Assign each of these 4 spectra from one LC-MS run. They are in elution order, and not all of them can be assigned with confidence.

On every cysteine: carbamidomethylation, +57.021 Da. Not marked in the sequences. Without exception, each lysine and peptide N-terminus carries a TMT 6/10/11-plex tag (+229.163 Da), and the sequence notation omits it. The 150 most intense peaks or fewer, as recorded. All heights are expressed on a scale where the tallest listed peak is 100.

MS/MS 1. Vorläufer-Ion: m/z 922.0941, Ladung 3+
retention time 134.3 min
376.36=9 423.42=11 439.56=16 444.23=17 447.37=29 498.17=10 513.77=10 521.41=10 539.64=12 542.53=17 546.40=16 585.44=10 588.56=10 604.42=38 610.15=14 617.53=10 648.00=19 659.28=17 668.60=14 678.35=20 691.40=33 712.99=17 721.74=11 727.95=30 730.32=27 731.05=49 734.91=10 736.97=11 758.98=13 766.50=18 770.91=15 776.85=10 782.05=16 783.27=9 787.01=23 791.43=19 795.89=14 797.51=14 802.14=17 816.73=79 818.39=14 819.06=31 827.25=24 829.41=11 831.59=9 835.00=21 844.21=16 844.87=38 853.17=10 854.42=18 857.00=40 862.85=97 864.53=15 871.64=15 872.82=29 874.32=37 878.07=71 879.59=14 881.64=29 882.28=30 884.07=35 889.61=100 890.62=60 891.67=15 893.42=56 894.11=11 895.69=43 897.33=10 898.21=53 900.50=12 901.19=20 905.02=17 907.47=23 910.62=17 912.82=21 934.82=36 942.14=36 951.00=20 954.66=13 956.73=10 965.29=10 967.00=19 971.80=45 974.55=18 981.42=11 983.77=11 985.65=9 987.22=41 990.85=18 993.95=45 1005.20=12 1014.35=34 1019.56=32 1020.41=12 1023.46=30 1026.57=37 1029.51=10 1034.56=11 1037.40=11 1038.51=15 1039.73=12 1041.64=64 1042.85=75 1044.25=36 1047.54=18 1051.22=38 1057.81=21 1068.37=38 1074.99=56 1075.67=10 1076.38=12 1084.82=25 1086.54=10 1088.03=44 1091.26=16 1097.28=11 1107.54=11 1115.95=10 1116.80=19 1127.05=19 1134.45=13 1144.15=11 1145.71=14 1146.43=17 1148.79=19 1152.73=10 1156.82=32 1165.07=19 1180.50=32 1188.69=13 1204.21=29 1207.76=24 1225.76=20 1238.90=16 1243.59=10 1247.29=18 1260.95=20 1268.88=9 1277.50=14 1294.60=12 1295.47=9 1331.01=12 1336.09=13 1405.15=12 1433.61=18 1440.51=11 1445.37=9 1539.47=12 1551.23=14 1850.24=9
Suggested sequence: APIS(ph)LSQDPSPPLN(deam)GSTTSCGPDR
Chance of being right: 30%
Observed mass: 2763.260 Da
Peak identities: 444.23 is y4, 604.42 is y5, 691.40 is y6, 893.42 is y8, 1037.40 is y10, 730.32 is y14^2, 1044.25 is y20^2, 678.35 is b4, 791.43 is b5, 864.53 is b14^2, 987.22 is b17^2, 1207.76 is b10-H3PO4, 844.21 is b15-H3PO4^2, 884.07 is b15-H2O^2, 889.61 is p-H3PO4^3

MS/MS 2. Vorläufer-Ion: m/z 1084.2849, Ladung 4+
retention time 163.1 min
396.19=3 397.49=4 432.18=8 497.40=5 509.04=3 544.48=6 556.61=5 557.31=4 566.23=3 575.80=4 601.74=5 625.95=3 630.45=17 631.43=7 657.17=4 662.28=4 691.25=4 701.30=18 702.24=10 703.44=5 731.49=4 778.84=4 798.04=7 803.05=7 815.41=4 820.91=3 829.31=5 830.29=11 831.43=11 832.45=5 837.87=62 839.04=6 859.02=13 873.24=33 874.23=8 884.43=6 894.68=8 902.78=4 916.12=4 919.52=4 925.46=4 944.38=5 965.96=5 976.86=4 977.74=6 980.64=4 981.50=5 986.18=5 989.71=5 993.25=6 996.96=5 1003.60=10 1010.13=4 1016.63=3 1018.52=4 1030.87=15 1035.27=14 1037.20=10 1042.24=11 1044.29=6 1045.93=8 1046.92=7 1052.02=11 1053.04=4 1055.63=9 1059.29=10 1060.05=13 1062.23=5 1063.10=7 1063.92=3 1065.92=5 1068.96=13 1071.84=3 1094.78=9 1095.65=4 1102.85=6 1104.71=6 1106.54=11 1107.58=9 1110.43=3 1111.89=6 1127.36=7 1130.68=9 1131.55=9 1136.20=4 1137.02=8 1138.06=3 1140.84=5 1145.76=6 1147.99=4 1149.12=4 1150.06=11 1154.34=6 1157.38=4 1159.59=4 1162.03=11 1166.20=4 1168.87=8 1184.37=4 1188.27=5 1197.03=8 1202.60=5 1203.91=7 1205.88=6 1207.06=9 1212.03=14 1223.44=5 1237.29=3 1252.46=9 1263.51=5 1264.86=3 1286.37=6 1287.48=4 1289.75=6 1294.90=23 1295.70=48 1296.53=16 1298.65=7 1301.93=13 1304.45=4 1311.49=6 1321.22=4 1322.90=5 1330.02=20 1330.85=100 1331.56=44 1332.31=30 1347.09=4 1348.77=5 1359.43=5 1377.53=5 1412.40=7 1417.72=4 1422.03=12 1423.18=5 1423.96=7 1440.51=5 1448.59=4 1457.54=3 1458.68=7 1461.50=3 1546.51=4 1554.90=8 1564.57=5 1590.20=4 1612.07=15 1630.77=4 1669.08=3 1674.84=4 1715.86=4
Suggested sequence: KGFPELALGTQDAGSEGAADDVAPSS(ph)PNPALEAPTQER via the M+2 peak
Chance of being right: 75%
Runners-up: KGFPELALGTQDAGSEGAADDVAPS(ph)SPNPALEAPTQER via the M+2 peak, probability 5%; KGFPELALGTQDAGSEGAADDVAPSS(ph)PN(deam)PALEAPTQER via the M+1 peak, probability 5%
Observed mass: 4333.110 Da (M+2 peak)
Peak identities for the first candidate: 432.18 is y3, 630.45 is y5, 701.30 is y6, 830.29 is y7, 837.87 is y15^2, 1130.68 is b6, 1715.86 is b12, 1030.87 is b16^2, 1094.78 is b18^2, 1294.90 is b22^2, 1330.02 is b23^2, 873.24 is y16^2 or y17-H3PO4^2, 631.43 is y5+i, 702.24 is y6+i

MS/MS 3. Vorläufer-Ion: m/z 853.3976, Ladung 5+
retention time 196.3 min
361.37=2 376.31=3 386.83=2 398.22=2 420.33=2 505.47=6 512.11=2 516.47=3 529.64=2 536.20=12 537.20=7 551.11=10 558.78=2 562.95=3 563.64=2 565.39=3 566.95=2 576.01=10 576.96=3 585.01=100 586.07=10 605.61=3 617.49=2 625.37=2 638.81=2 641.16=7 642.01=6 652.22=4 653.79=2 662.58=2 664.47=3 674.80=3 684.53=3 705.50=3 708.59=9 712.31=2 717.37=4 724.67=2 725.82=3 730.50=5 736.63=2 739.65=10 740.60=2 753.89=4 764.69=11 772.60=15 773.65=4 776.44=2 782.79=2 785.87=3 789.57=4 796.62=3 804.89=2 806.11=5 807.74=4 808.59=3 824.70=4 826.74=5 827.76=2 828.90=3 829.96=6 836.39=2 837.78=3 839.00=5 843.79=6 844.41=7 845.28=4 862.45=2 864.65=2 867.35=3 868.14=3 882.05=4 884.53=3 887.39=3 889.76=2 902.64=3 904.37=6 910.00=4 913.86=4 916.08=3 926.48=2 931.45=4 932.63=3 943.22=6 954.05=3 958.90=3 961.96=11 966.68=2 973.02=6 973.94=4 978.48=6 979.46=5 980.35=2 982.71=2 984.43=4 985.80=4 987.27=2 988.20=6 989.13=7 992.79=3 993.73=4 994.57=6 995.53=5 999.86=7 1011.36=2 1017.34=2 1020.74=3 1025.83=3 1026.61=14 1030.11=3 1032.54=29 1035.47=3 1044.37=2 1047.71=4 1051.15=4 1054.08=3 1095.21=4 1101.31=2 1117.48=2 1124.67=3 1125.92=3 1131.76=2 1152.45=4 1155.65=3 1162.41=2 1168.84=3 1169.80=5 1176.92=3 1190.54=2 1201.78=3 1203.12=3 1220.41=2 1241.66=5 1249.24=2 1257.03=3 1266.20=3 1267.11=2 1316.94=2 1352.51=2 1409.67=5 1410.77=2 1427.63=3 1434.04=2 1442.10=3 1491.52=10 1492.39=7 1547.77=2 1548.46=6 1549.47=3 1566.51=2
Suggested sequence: GHDLSPLAS(ph)DILT(ph)NTSGSMDEGDDYLPPTTPAVEK via the M+1 peak
Chance of being right: 20%
Runners-up: GHDLS(ph)PLASDILT(ph)NTSGSMDEGDDYLPPTTPAVEK via the M+1 peak, probability 15%; GHDLS(ph)PLAS(ph)DILTNTSGSMDEGDDYLPPTTPAVEK via the M+1 peak, probability 10%; GHDLSPLAS(ph)DILTNT(ph)SGSMDEGDDYLPPTTPAVEK via the M+1 peak, probability 10%
The peaks do not settle the modification site.
Observed mass: 4261.952 Da (M+1 peak)
Peak identities for the first candidate: 376.31 is y1, 505.47 is y2, 772.60 is y5, 536.20 is y8^2, 585.01 is y9^2, 739.65 is b5, 836.39 is b6, 708.59 is b11^2, 764.69 is b12^2, 1491.52 is b25^2, 576.01 is y9-H2O^2, 1095.21 is b19-H3PO4^2, 1442.10 is b25-H3PO4^2, 740.60 is b5+i, 773.65 is y5+i

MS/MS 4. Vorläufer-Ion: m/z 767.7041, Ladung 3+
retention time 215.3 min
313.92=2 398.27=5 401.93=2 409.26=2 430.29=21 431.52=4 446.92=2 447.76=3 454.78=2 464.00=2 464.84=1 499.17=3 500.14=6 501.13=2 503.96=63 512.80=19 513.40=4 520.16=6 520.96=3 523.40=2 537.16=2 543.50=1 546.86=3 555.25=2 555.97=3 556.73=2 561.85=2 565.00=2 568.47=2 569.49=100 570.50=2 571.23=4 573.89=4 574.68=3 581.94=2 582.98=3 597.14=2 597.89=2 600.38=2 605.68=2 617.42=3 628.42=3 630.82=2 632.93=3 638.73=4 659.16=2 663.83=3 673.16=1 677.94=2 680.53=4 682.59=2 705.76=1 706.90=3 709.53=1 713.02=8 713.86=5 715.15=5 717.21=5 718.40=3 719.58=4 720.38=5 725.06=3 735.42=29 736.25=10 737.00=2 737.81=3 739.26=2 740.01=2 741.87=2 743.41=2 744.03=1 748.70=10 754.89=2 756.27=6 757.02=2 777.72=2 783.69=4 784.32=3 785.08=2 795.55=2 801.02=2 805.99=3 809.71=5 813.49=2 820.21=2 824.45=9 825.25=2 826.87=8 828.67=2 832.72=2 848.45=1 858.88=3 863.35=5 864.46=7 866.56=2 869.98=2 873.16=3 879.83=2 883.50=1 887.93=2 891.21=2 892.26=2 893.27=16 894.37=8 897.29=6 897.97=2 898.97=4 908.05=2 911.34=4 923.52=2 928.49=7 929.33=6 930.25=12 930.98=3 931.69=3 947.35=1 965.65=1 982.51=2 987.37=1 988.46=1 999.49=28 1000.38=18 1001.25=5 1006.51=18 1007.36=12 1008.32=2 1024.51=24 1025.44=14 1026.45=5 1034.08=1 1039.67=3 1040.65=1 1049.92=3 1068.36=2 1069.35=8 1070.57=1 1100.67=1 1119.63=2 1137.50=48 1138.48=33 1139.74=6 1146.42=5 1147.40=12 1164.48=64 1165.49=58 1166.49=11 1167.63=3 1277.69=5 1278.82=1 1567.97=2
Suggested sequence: LGGS(ph)AESLIPGFQPTQGDAF
Chance of being right: 90%
Modified residues: phosphorylation on S4 | Elemental formula: C97[13C]4H155N23[15N]O35P | Precursor mass error: -1.0 ppm | Matched intensity: 35% | Cleavages seen: 6 of 19 | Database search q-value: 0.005 | Observed mass: 2300.090 Da
Peak identities: 537.16 is y5, 863.35 is y8, 1164.48 is y11, 1277.69 is y12, 824.45 is b6, 911.34 is b7, 1024.51 is b8, 512.80 is b8^2, 1137.50 is b9, 893.27 is b7-H2O, 1006.51 is b8-H2O, 1039.67 is b9-H3PO4, 1119.63 is b9-H2O, 825.25 is b6+i, 894.37 is b7-H2O+i, 1007.36 is b8-H2O+i, 1025.44 is b8+i, 1040.65 is b9-H3PO4+i, 1138.48 is b9+i, 1165.49 is y11+i, 1278.82 is y12+i

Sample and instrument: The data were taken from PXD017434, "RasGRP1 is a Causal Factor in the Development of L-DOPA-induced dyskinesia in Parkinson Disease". Sample origin: Mus musculus. Experimental condition: material: striatum; treatment: L-DOPA; extract: phosphopeptide enrichment (Fe-NTA). Digest: trypsin. Acquisition: CID on Orbitrap Fusion. The fragment scans are low resolution (about ±0.5 m/z).